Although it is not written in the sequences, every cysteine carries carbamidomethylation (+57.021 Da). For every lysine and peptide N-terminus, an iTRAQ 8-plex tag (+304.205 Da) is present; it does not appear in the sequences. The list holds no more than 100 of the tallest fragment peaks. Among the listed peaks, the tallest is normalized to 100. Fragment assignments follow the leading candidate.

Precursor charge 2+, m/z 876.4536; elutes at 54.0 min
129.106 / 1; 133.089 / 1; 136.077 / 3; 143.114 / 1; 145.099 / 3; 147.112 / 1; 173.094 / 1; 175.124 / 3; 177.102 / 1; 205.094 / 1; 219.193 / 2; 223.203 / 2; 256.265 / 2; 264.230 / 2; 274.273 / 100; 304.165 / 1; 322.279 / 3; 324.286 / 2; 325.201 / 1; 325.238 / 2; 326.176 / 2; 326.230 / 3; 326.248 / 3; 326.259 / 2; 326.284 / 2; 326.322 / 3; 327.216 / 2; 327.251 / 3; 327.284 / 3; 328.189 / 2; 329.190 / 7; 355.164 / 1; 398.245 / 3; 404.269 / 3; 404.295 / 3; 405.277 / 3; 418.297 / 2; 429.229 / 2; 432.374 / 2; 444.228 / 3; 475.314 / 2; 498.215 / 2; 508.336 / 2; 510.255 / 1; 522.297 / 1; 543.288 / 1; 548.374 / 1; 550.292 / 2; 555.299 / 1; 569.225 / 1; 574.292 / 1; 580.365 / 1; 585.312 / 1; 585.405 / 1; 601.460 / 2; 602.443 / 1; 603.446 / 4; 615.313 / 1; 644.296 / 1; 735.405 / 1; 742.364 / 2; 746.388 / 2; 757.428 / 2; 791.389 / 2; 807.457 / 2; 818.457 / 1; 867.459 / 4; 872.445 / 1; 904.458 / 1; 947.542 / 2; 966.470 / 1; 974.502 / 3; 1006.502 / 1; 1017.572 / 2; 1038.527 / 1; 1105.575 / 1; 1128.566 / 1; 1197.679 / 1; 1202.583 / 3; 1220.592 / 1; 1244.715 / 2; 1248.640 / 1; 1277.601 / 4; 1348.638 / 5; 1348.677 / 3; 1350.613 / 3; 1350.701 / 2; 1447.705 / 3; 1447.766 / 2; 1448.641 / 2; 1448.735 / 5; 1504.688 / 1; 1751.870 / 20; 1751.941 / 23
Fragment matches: [(304.165, "y2"), (746.388, "y6"), (974.502, "y8"), (1220.592, "y10"), (1277.601, "y11"), (1348.638, "y12"), (475.314, "b2"), (1006.502, "b7"), (1448.735, "b11"), (615.313, "y5-H2O"), (429.229, "y7-H2O++"), (1202.583, "y10-H2O"), (867.459, "prec-H2O++")]
Rank 1: VAGMDVELTVEER
Assignment confidence: 0.90
Close rivals: none in contention
Backbone bonds with an ion: 6 of 12 | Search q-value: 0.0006 | Source protein: 14-3-3 domain-containing protein (YWHAE, A0ABI8AMS9) | Species: Felis catus | Neutral mass: 1750.893 Da

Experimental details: The specimen is from Felis catus. Recorded for this sample: time: 7 days post-infection. Digest: trypsin. For these measurements the instrument was TripleTOF 5600.